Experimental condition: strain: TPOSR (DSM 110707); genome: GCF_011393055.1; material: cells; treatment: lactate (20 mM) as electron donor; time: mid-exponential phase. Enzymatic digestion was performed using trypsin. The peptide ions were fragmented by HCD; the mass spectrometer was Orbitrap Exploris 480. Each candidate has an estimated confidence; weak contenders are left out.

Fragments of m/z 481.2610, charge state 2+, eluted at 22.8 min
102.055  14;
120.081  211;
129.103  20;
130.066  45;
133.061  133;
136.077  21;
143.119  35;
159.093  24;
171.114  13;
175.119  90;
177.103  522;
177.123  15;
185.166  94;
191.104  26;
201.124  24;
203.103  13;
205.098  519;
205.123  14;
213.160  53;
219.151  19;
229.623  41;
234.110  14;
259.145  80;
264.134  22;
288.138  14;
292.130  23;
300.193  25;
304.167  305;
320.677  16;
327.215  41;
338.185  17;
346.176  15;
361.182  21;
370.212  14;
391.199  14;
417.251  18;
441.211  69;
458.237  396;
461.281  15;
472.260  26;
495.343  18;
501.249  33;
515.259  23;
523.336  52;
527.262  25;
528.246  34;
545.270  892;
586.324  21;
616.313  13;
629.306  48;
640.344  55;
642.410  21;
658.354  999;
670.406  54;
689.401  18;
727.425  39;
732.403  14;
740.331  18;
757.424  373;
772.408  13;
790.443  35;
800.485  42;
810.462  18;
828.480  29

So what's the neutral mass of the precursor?
960.507 Da = 2 × (m/z − 1.00728).

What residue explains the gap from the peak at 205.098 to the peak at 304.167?
The distance between the peaks is 99.069, which fits the residue mass of valine (V), 99.068.

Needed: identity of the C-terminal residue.
Residue: arginine (R).

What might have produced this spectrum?
GFVLSPGER (99%)

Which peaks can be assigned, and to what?
658.354 is b7 | 545.270 is y5 | 177.103 is a2 | 205.098 is b2 | 458.237 is y4 | 757.424 is y7 | 304.167 is b3 | 120.081 is Imm-F | 185.166 is internal VL-CO | 175.119 is y1 | 441.211 is y4-NH3 | 640.344 is b7-H2O | 213.160 is internal VL | 229.623 is y4^2 | 528.246 is y5-NH3 | 472.260 is precursor-H2O^2 | 300.193 is internal VLS | 527.262 is y5-H2O | 201.124 is internal LS | 264.134 is y5-H2O^2 | 361.182 is y3 | 417.251 is b4 | 320.677 is y6-H2O^2 | 102.055 is Imm-E | 370.212 is y7-H2O^2